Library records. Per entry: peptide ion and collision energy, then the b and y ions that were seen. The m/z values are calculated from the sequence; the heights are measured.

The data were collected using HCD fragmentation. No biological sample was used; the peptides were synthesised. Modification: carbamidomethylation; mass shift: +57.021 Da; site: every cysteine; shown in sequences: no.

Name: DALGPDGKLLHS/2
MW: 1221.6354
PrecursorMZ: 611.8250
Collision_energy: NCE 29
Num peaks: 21
106.050 31 y1
187.071 412 b2
243.109 343 y2
300.155 235 b3
356.193 70 y3
357.177 187 b4
433.740 424 y8(2+)
462.251 999 y9(2+)
469.277 52 y4
518.793 538 y10(2+)
554.311 141 y11(2+)
559.304 259 b11(2+)
597.372 24 y5
654.393 160 y6
754.373 23 b8
769.420 60 y7
866.473 439 y8
867.457 230 b9
923.495 693 y9
980.541 283 b10
1036.579 54 y10

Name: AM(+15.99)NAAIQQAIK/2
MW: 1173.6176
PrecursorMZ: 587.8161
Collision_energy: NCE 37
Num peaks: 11
147.113 999 y1
219.080 497 b2
260.197 311 y2
331.234 260 y3
333.123 624 b3
404.160 165 b4
459.293 310 y4
700.435 423 y6
771.472 718 y7
842.509 192 y8
956.552 547 y9

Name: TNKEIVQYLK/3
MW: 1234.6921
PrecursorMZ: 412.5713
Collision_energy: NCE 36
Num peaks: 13
147.113 999 y1
216.098 160 b2
237.121 35 b4(2+)
260.197 686 y2
344.193 292 b3
423.260 492 y3
473.235 944 b4
551.319 301 y4
586.320 334 b5
650.387 221 y5
685.388 21 b6
763.471 89 y6
892.514 83 y7

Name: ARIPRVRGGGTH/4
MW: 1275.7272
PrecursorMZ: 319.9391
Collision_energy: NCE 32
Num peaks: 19
156.077 999 y1
186.087 21 y4(2+)
228.146 465 b2
257.124 45 y2
283.856 26 b7(3+)
297.695 232 b5(2+)
312.842 22 y9(3+)
314.146 28 y3
321.870 44 b9(3+)
340.877 46 b10(3+)
341.230 194 b3
342.183 83 y7(2+)
371.167 35 y4
374.560 50 b11(3+)
428.189 42 y5
468.760 30 y9(2+)
482.302 57 b9(2+)
510.812 52 b10(2+)
683.358 22 y7

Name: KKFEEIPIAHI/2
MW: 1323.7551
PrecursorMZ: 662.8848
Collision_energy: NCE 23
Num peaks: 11
132.102 15 y1
257.197 14 b2
269.161 28 y2
340.198 10 y3
550.335 27 y5
597.338 76 b10(2+)
598.837 54 y10(2+)
662.351 999 b5
775.435 28 b6
1056.609 27 b9
1068.572 30 y9

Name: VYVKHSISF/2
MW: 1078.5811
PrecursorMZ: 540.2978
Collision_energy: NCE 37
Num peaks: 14
166.086 999 y1
253.118 916 y2
263.139 614 b2
357.700 91 b6(2+)
362.207 72 b3
409.232 61 y7(2+)
490.764 108 y8(2+)
590.293 341 y5
627.361 38 b5
714.393 332 b6
718.388 262 y6
817.457 259 y7
827.477 75 b7
980.520 121 y8

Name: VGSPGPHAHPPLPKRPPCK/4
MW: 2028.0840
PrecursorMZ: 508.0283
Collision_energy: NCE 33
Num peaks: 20
147.113 418 y1
157.097 302 b2
397.234 152 y10(3+)
441.753 233 y7(2+)
501.249 130 y4
512.286 78 y13(3+)
544.637 202 y14(3+)
546.821 134 y9(2+)
563.644 345 y15(3+)
595.347 816 y10(2+)
595.995 999 y16(3+)
625.005 119 y17(3+)
644.012 212 y18(3+)
663.877 90 y11(2+)
699.395 121 y12(2+)
816.451 124 y14(2+)
844.962 150 y15(2+)
882.498 399 y7
893.488 107 y16(2+)
1189.687 92 y10

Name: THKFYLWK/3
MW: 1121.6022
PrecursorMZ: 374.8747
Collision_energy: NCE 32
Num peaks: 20
147.113 532 y1
184.108 21 b3(2+)
223.642 32 y3(2+)
239.114 633 b2
257.642 14 b4(2+)
305.173 25 y4(2+)
333.192 999 y2
339.174 27 b5(2+)
367.209 158 b3
395.716 41 b6(2+)
442.755 37 y6(2+)
446.276 360 y3
488.756 17 b7(2+)
511.285 114 y7(2+)
514.277 207 b4
609.340 172 y4
677.341 101 b5
756.408 142 y5
790.425 58 b6
884.503 43 y6

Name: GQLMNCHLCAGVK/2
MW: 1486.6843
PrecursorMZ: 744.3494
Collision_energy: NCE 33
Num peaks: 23
147.113 367 y1
186.087 999 b2
246.181 55 y2
299.171 400 b3
303.203 118 y3
374.240 160 y4
472.726 50 y8(2+)
529.747 118 y9(2+)
534.270 300 y5
544.255 59 b5
595.267 183 y10(2+)
647.354 447 y6
651.809 216 y11(2+)
784.413 169 y7
841.344 46 b7
944.444 205 y8
954.428 63 b8
1058.487 366 y9
1114.459 64 b9
1189.527 276 y10
1242.518 84 b11
1302.612 166 y11
1341.586 40 b12

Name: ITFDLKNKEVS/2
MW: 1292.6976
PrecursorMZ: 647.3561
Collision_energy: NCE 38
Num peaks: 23
106.050 143 y1
205.118 327 y2
215.139 999 b2
352.701 22 y6(2+)
409.243 67 y7(2+)
462.256 183 y4
466.756 87 y8(2+)
477.234 401 b4
540.290 119 y9(2+)
545.301 121 b9(2+)
576.299 217 y5
590.318 49 b5
590.814 95 y10(2+)
594.835 20 b10(2+)
704.394 271 y6
718.413 18 b6
817.478 166 y7
832.456 60 b7
932.505 136 y8
960.551 33 b8
1079.573 113 y9
1089.594 43 b9
1180.621 64 y10

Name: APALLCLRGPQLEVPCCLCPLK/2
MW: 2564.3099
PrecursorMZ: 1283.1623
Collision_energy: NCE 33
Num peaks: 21
147.113 211 y1
169.097 74 b2
240.134 110 b3
260.197 161 y2
353.218 146 b4
357.250 950 y3
466.302 65 b5
517.280 584 y4
630.364 123 y5
710.392 164 b13(2+)
739.417 65 b7
759.927 130 b14(2+)
790.395 99 y6
895.518 178 b8
1047.478 999 y8
1146.547 75 y9
1177.651 75 b11
1290.735 77 b12
1419.778 548 b13
1518.846 723 b14
1670.806 78 y14

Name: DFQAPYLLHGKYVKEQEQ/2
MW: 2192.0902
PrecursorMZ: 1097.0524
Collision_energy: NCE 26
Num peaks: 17
147.076 78 y1
391.161 209 b3
404.178 51 y3
462.198 170 b4
661.315 174 y5
760.384 52 y6
866.457 426 y14(2+)
901.975 192 y15(2+)
923.447 73 y7
948.483 51 b8
959.497 209 b16(2+)
1024.018 999 b17(2+)
1039.539 434 y17(2+)
1085.542 89 b9
1108.563 181 y9
1245.622 155 y10
1270.658 54 b11

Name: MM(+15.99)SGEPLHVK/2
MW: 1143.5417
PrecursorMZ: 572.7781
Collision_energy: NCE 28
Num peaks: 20
147.113 76 y1
246.181 91 y2
279.083 341 b2
366.115 76 b3
383.240 95 y3
423.137 17 b4
433.740 12 y8(2+)
450.191 65 b8(2+)
496.324 12 y4
499.725 26 b9(2+)
507.258 300 y9(2+)
552.179 81 b5
593.377 376 y5
722.420 39 y6
762.316 27 b7
779.441 189 y7
866.473 999 y8
899.375 55 b8
998.443 42 b9
1013.508 81 y9